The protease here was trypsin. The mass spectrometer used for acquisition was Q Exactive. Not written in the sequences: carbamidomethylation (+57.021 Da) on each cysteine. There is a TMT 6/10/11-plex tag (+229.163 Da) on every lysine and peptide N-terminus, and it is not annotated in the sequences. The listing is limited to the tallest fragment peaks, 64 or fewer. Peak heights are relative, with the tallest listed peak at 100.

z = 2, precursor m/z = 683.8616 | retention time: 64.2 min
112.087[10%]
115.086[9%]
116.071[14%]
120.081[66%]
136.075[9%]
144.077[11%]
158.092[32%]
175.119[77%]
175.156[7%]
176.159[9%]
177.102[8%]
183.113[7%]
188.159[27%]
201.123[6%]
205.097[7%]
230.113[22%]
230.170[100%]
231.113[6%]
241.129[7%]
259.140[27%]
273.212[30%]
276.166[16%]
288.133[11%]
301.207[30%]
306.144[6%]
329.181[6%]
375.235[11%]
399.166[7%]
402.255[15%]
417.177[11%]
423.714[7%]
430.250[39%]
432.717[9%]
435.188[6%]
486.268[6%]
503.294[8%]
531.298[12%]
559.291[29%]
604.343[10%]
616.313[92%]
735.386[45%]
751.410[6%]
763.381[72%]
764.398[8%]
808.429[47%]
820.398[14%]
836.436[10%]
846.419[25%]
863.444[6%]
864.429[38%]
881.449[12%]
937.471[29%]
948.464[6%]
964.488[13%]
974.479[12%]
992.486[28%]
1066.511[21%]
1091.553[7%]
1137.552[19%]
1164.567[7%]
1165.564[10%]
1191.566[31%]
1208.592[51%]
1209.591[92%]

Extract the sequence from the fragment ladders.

The neutral mass is 1365.709 Da for the 2+ precursor at m/z 683.8616.

y series, read from the C-terminus, beginning at water plus a proton (19.018):
y1 175.119: +156.101 = R
y2 276.166: +101.047 = T
y3 375.235: +99.069 = V
y4 503.294: +128.059 = Q
y5 604.343: +101.049 = T
y6 751.410: +147.067 = F
y7 808.429: +57.019 = G
y8 937.471: +129.042 = E
y9 1066.511: +129.040 = E
Last y ion to MH+: 300.20 = A with the terminal +229.16

Beginning at a proton (1.007), read the b ions from the N-terminus:
b1 301.207: +300.200 = A with the terminal +229.16
b2 430.250: +129.043 = E
b3 559.291: +129.041 = E
b4 616.313: +57.022 = G
b5 763.381: +147.068 = F
b6 864.429: +101.048 = T
b7 992.486: +128.057 = Q
b8 1091.553: +99.067 = V
Whole peptide (MH+, less water) minus the last b ion: 257.15 = a mass that would fit R + T

Peptide matched to the spectrum: AEEGFTQVTR, computed mass 1365.709 Da.

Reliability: very strong, 99%
Identified fragments:
230.17: tag ion
616.31: b4
175.12: y1
763.38: b5
120.08: imm(F)
808.43: y7
735.39: a5
430.25: b2
864.43: b6
158.09: y1-17
301.21: b1
273.21: a1
937.47: y8
559.29: b3
992.49: b7
259.14: y2-17
846.42: b6-18
230.11: internal-TQ
1066.51: y9
276.17: y2
402.26: a2
964.49: a7
974.48: b7-18
531.30: a3
288.13: internal-GFT-18
375.24: y3
604.34: y5
112.09: imm(R-17)
836.44: a6
177.10: internal-GF-28
503.29: y4
205.10: internal-GF
183.11: internal-VT-18
1091.55: b8
486.27: y4-17
751.41: y6
201.12: internal-VT
306.14: internal-GFT
329.18: internal-TQV
435.19: internal-EGFT